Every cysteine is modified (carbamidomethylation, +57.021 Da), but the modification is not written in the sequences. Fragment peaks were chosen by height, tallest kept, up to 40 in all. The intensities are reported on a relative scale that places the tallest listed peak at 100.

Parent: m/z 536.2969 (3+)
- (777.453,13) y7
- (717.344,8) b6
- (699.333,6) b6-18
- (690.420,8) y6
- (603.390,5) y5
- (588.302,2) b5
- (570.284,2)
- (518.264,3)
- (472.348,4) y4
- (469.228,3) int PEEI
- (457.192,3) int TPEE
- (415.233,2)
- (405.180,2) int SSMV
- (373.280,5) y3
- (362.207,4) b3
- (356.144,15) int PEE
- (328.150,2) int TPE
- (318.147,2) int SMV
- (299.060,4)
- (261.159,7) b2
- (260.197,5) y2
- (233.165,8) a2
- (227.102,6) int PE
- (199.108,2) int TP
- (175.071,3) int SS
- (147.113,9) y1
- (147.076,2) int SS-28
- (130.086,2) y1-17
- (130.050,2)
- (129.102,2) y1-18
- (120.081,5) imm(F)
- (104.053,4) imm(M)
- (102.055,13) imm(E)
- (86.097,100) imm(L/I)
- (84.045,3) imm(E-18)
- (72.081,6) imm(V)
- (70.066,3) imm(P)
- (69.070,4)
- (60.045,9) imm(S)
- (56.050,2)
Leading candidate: IFTPEEISSMVLIK [99%]
PTMs: none
Formula: C74H123N15O22S
Theoretical neutral mass: 1605.8688 Da
Explained intensity: 94%
Cleavages seen: 11 of 13
Protein match: Transcriptional coregulator SSA1 (SSA1, J9VZ70)
Species: Cryptococcus neoformans

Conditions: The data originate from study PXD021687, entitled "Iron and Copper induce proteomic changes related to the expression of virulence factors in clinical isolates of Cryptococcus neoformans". Organism of origin: Cryptococcus neoformans VNI. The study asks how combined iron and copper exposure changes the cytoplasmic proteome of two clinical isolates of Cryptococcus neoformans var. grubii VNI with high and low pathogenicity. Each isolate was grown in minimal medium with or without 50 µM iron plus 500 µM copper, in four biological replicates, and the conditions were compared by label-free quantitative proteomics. Experimental condition: strain: clinical isolate 2807 (VNI); material: cytoplasmic protein extract of yeast cells; medium: minimal medium. The digesting enzyme was trypsin. Spectra from Q Exactive HF.